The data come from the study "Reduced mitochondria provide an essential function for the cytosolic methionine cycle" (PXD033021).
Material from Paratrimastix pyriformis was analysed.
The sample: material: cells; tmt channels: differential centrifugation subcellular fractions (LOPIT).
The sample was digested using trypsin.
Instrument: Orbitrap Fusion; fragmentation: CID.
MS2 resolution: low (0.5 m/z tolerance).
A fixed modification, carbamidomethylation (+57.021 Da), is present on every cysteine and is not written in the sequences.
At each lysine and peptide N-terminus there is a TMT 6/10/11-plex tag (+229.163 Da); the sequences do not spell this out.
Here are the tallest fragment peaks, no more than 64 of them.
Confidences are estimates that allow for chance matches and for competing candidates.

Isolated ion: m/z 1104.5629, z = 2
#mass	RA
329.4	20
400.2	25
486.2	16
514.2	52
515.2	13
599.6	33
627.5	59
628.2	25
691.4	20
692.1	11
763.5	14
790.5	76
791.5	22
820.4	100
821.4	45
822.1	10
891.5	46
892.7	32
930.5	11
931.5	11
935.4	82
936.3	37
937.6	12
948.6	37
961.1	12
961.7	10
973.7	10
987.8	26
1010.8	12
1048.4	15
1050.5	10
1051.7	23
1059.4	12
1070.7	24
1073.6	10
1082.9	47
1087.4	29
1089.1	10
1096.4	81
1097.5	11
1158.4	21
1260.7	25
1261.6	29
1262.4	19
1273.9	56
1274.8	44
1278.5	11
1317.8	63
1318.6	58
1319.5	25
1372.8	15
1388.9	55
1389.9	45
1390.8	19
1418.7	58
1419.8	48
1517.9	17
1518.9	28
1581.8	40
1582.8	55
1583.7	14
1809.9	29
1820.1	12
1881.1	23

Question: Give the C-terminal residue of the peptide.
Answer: Arginine, symbol R.

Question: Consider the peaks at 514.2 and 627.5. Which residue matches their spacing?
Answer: The interval measures 113.3 and matches leucine or isoleucine (L/I), residue mass 113.1.

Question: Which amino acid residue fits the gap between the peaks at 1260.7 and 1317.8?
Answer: Delta = 57.1; match: glycine (G) (residue mass 57.0).

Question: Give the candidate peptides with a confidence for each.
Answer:
1. VANLYTGPLDDECATAIR, 99%

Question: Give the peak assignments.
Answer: y(7) 820.4, y(8) 935.4, precursor-NH3 2+ 1096.4, b(5) 790.5, y(12) 1317.8, b(4) 627.5, y(12) iso1 1318.6, y(13) 1418.7, b(11) 1388.9, b(3) 514.2, y(13) iso1 1419.8, b(6) 891.5, b(11) iso1 1389.9, y(7) iso1 821.4, y(14) 1581.8, y(8) iso1 936.3, b(7) 948.6, b(6) iso1 892.7, y(11) 1260.7, b(2) 400.2, y(6) 691.4, b(1) 329.4, b(12) 1517.9, a(3) 486.2, b(3) iso1 515.2, b(7)-H2O 930.5, y(9) 1050.5

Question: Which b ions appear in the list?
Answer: b1, b2, b3, b4, b5, b6, b7, b11 and b12.

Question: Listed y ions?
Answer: y6, y7, y8, y9, y11, y12, y13 and y14.

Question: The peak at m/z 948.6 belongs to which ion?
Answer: At m/z 948.6: b(7), corresponding to the first 7 residues (VANLYTG), charge 1+.

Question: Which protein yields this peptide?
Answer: Elongation factor 2 (PAPYR_8680, A0ABQ8UCI6), residues 414 to 431; number of other genes with the same peptide: 1.